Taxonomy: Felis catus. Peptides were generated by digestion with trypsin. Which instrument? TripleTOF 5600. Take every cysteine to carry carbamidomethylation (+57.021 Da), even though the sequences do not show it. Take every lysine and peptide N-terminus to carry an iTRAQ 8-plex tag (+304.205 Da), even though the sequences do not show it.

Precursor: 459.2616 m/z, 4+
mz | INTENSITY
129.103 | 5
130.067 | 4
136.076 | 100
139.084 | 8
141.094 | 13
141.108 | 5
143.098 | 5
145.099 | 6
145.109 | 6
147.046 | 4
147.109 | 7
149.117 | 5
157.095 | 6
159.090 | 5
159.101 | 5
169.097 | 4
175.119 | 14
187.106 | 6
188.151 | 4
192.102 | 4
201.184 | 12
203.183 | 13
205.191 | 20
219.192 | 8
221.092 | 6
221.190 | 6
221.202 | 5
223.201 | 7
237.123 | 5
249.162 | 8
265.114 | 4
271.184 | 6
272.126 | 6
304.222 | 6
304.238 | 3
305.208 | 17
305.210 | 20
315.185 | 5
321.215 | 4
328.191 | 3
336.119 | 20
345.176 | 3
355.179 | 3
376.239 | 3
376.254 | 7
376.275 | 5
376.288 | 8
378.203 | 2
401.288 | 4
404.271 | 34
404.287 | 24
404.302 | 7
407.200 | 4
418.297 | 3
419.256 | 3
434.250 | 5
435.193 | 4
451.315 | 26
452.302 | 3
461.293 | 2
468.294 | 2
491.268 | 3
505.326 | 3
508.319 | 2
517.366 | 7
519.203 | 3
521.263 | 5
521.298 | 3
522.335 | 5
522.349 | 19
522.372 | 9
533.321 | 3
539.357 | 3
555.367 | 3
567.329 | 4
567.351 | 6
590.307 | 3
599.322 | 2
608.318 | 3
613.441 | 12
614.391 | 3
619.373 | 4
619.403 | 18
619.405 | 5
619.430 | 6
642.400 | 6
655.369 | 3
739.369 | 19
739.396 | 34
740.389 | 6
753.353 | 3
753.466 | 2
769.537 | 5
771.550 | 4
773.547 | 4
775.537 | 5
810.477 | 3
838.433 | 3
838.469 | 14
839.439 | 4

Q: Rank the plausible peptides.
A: VYGDVIYTPAK
Conf.: good, 90%

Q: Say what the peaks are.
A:
- y1 +K, 451.315
- y2 +A, 522.349
- y3 +P, 619.405
- b1 +V, 404.287
- b2 +Y, 567.351
- b4 +GD, 739.396
- b5 +V, 838.469
- y2-NH3, 505.326
- a1, 376.288
- a2, 539.357
- int(GDV), 272.126
- int(DVI), 328.191
- int(YGD), 336.119
- int(IYT), 378.203
- int(YGDV), 435.193
- Imm-Y, 136.076